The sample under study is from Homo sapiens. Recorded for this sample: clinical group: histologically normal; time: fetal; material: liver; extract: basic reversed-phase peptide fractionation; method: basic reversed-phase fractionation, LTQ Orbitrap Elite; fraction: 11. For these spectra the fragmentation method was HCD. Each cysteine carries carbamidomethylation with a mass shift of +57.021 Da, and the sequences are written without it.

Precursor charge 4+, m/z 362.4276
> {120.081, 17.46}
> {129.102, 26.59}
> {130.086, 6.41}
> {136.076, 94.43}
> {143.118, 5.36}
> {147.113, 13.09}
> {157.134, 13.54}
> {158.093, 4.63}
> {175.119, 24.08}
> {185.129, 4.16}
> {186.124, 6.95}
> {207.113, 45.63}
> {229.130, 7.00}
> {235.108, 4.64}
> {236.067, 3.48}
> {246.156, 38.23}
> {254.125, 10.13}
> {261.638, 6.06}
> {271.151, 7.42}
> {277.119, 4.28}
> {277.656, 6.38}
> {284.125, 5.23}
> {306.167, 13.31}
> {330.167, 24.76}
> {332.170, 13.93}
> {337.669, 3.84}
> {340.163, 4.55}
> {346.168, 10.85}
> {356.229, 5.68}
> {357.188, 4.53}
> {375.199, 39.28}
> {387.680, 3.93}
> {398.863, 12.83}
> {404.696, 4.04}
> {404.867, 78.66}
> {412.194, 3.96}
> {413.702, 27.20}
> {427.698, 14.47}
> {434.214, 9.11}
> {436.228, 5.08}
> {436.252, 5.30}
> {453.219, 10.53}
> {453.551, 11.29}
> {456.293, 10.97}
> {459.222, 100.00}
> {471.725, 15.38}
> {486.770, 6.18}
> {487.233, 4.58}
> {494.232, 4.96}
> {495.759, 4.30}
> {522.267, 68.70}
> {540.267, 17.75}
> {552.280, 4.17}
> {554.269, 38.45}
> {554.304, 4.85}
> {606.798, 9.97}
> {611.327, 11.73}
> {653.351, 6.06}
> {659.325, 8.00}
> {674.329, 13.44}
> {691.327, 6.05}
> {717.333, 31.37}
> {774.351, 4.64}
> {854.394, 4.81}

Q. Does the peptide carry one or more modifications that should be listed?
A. The answer is no.

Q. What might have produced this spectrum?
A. AYNRPADHFEAR
Posterior probability: 99%
Could also be: none

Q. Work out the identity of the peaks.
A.
imm(F)	120.08
imm(Y)	136.08
y1-NH3	158.09
y1	175.12
a2	207.11
y2-NH3	229.13
b2	235.11
y2	246.16
y4²⁺	261.64
int NR	271.15
int FE	277.12
int PAD	284.13
y5²⁺	330.17
y3-H2O	357.19
y3	375.20
y6²⁺	387.68
y10³⁺	404.87
int YNR	434.21
y11³⁺	459.22
y8²⁺	471.73
y4	522.27
y10²⁺	606.80
y5	659.33
y6	774.35

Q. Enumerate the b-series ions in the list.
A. b2.